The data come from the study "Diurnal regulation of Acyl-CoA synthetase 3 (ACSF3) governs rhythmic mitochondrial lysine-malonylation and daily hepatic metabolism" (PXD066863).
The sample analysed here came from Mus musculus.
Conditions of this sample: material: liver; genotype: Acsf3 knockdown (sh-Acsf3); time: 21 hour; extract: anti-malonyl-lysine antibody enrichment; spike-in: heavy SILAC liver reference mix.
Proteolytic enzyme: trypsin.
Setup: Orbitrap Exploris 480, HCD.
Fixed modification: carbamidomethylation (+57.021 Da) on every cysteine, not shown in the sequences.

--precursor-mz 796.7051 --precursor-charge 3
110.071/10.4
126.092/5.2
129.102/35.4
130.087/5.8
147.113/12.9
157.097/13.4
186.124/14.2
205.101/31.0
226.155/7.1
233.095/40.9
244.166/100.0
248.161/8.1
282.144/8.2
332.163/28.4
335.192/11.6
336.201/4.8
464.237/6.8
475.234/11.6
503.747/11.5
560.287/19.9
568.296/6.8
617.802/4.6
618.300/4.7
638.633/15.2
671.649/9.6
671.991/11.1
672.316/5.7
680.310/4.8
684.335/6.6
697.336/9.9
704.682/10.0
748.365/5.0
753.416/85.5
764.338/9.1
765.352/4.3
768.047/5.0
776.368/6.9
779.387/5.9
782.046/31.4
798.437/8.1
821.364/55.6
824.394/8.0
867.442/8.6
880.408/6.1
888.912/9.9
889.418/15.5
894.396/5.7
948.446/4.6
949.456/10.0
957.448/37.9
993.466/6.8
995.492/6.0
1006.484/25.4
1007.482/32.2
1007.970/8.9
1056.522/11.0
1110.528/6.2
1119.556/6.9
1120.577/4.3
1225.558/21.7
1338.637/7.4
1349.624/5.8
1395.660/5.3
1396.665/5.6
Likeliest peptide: TMVVHEK[Malonyl]QDDLGKGGNEESTK
Est. probability: 99%
Chemical formula: C97H158N28O40S
Calculated mass: 2387.0911 Da
Backbone bonds with an ion: 15 of 20
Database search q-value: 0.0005
Source protein: Superoxide dismutase [Cu-Zn] (Sod1, P08228)
Protein's organism: Mus musculus
Fragment annotation:
y(8)	821.364
b(2)	233.095
y(1)-H2O	129.102
a(2)	205.101
b(3)	332.163
y(10)	1006.484
y(11)++	560.287
b(16)-H2O++	889.418
y(1)	147.113
y(3)	335.192
y(9)++	475.234
y(10)++	503.747
H immonium	110.071
y(9)	949.456
b(6)	697.336
y(7)	764.338
y(2)	248.161
y(11)	1119.556
b(5)	568.296
y(4)	464.237
y(1)-NH3	130.087
y(13)	1349.624
b(7)-NH3	894.396
int VVH	336.201
y(12)++ isotope	618.300
y(12)++	617.802